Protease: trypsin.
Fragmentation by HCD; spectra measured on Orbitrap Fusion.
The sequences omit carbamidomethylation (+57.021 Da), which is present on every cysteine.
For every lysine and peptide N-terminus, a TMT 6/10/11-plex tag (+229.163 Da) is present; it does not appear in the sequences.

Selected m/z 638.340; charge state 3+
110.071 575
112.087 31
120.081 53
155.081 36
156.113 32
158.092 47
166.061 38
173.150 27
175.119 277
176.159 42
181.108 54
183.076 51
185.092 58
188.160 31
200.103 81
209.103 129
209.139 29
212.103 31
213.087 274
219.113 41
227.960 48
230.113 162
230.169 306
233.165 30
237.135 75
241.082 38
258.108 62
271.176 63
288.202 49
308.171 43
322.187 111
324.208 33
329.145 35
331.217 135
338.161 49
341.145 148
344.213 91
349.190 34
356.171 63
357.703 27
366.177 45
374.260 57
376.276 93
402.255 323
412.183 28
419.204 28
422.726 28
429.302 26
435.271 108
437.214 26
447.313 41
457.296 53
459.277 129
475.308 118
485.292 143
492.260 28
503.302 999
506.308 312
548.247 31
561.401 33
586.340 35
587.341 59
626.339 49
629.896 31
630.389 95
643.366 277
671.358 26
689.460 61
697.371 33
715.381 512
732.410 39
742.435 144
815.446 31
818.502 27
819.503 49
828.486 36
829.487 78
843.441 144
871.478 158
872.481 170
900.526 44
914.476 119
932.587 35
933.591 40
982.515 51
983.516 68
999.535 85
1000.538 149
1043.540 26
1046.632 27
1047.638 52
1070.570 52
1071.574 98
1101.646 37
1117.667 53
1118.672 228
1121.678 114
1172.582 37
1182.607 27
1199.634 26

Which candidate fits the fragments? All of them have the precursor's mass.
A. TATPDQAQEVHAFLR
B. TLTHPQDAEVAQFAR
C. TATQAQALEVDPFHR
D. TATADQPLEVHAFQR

A = TATPDQAQEVHAFLR. Per candidate, the matched b and y ions number 16 for A, 2 for B, 4 for C and 6 for D.

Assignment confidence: confident
Fragment assignments:
175.119,y1
288.202,y2
435.271,y3
506.308,y4
643.366,y5
322.187,y5++
742.435,y6
871.478,y7
999.535,y8
1070.570,y9
331.217,b1
402.255,b2
503.302,b3
715.381,b5
843.441,b6
914.476,b7
158.092,y1-NH3
271.176,y2-NH3
626.339,y5-NH3
982.515,y8-NH3
485.292,b3-H2O
697.371,b5-H2O
374.260,a2
475.308,a3
815.446,a6
181.108,internal HA-CO
185.092,internal PD-CO
200.103,internal QA
209.103,internal HA
209.139,internal VH-CO
213.087,internal PD
219.113,internal AF
230.113,internal QE-CO
237.135,internal VH
258.108,internal QE
308.171,internal VHA
329.145,internal AQE
341.145,internal PDQ
356.171,internal HAF
366.177,internal EVH
412.183,internal PDQA
437.214,internal EVHA
110.071,Imm-H
112.087,Imm-R-NH3
120.081,Imm-F
230.169,intact tag
872.481,y7 13C